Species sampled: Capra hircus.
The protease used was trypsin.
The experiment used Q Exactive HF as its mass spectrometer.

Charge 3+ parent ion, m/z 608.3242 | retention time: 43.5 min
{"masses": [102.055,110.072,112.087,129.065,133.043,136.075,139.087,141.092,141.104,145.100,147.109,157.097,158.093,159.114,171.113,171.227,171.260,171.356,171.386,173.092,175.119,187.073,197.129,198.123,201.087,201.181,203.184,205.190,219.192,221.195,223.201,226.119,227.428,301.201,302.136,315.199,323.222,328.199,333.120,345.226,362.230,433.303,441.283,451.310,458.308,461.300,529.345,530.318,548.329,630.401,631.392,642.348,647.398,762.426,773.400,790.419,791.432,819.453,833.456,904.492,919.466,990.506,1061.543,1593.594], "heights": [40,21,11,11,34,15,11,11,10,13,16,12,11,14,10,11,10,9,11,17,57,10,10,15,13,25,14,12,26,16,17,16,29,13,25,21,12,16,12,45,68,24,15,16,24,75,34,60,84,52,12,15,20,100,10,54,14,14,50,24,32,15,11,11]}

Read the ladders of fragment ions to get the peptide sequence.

The precursor is at m/z 608.3242, its charge is 3+, and its neutral mass is 1821.951 Da.

y ions, from the C-terminus, starting at water plus a proton (19.018):
y1 175.119: +156.101 = R
y3 345.226: +170.107 = a gap that fits A + V, or G + L/I (order open)
y4 458.308: +113.082 = L/I
y5 529.345: +71.037 = A
y6 630.401: +101.056 = T
y7 790.419: +160.018 = C(+57.02)
y8 919.466: +129.047 = E
y9 990.506: +71.040 = A
y10 1061.543: +71.037 = A
How far from the last y ion to MH+? 761.42 = a stretch that the mass alone does not identify

b series (read from the N-terminus; start 1.007, a proton):
b1 362.230: +361.223 = G with the terminal +304.21
b2 461.300: +99.070 = V
b3 548.329: +87.029 = S
b4 647.398: +99.069 = V
b5 762.426: +115.028 = D
b6 833.456: +71.030 = A
b7 904.492: +71.036 = A

Together the steps give [iTRAQ8plex]-GVSVDAAEC[Carbamidomethyl]TAL[170.107]R, with each open stretch written as its mass. L is written for L/I.

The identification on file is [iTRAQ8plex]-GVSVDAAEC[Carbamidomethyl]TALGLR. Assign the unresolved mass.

170.107: GL, 170.106 by calculation
Peptide mass: 1821.956 Da (calculated).

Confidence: confident
Labelled peaks: E immonium (102.055) | R-NH3 immonium (112.087) | C(cam) immonium (133.043) | y1-NH3 (158.093) | int LG (171.113) | int TA (173.092) | y1 (175.119) | int DA (187.073) | int AE (201.087) | int SVD (302.136) | y3-NH3 (328.199) | int C[Carbamidomethyl]TA (333.120) | y3 (345.226) | b1 (362.230) | a2 (433.303) | y4-NH3 (441.283) | y4 (458.308) | b2 (461.300) | y5 (529.345) | b3-H2O (530.318) | b3 (548.329) | y6 (630.401) | b4 (647.398) | b5 (762.426) | y7-NH3 (773.400) | y7 (790.419) | b6 (833.456) | b7 (904.492) | y8 (919.466) | y9 (990.506) | y10 (1061.543)